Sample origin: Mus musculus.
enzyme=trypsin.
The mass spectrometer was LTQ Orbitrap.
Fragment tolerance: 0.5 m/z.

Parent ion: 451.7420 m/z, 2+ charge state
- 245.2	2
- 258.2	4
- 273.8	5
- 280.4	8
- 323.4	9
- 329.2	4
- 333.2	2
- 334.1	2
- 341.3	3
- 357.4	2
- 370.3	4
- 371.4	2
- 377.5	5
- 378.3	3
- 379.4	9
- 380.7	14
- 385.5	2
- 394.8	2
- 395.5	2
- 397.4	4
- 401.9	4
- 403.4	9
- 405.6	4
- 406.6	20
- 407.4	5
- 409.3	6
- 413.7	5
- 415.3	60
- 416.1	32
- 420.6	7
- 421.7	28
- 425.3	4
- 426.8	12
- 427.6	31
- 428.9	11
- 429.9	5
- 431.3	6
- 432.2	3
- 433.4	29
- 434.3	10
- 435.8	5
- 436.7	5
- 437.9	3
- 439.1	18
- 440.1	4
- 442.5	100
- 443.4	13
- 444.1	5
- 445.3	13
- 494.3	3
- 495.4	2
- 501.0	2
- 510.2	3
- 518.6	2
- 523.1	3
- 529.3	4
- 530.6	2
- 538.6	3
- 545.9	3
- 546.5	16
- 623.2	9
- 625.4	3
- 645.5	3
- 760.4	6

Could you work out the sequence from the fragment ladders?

Given a precursor m/z of 451.7420 and a charge of 2+, the neutral mass equals 901.469 Da.

y ions, from the C-terminus, starting at water plus a proton (19.018):
y2 280.4: +261.4 = a gap (could be C(+57.02) + T, or F + N, or M(+15.99) + N, in either order)
y3 409.3: +128.9 = E
y4 546.5: +137.2 = H
y5 645.5: +99.0 = V
y6 760.4: +114.9 = D
The gap from the last y ion to the whole peptide (MH+) is 142.1, which corresponds to a gap consistent with A + A

Starting from a proton (1.007), the b series reads from the N-terminus:
b ion 258.2: +257.2 = a gap (could be A + W, or C(+57.02) + P, or E + K/Q, or R + T, in either order)
b ion 494.3: +236.1 = a gap (could be H + V, in either order)
b ion 623.2: +128.9 = E
MH+ minus water minus the last b ion: 261.3 = a gap (could be C(+57.02) + T, or F + N, or M(+15.99) + N, in either order)

Reading, N- to C-terminus: [142.1]DVHE[261.4] (unresolved stretches are given as masses).

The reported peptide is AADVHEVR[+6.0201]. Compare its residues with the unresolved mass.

The gap of 142.1 is AA, calculated 142.074.
The gap of 261.4 is VR[+6.0201], calculated 261.190.
The peptide's calculated mass is 901.471 Da.

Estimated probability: 99%
Fragment annotation: 280.4 y2, 409.3 y3, 546.5 y4, 645.5 y5, 323.4 y5(2+), 760.4 y6, 380.7 y6(2+), 258.2 b3, 494.3 b5, 623.2 b6, 529.3 y4-NH3, 442.5 precursor-H2O(2+)